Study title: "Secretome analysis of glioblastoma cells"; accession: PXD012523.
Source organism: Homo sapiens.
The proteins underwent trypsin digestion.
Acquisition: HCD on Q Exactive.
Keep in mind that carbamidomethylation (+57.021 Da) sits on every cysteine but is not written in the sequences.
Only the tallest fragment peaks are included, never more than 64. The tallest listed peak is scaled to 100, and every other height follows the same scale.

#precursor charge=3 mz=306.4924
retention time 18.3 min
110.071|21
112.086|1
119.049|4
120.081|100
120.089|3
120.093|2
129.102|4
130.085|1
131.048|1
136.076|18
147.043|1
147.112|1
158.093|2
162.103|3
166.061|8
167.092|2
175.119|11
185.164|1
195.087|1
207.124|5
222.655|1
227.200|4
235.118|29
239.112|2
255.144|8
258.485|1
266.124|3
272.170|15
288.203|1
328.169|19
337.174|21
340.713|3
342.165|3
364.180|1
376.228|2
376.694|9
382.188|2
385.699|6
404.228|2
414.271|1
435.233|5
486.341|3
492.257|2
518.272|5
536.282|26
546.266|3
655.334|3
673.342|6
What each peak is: y(1) +R at 175.119; y(2) +P at 272.170; y(3) +Y at 435.233; y(4) +T at 536.282; y(5) +H at 673.342; y(5)++ at 337.174; y(6)++ +P at 385.699; b(3) +FPH at 382.188; y(1)-NH3 at 158.093; y(2)-NH3 at 255.144; y(4)-H2O at 518.272; y(5)-H2O at 655.334; y(5)-H2O++ at 328.169; y(6)-H2O++ at 376.694; b(3)-H2O at 364.180; int(PH-CO) at 207.124; int(PH) at 235.118; int(HT) at 239.112; immonium H at 110.071; immonium R-NH3 at 112.086; immonium F at 120.081; immonium Y at 136.076
Rank 1: FPHTYPR
Chance of being right: 0.99
Mods: none; Theoretical neutral mass: 916.4555 Da; Precursor error: -0.2 ppm; Bond coverage: 6 of 6; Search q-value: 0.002; Organism: Homo sapiens; Residues the ladder does not order: none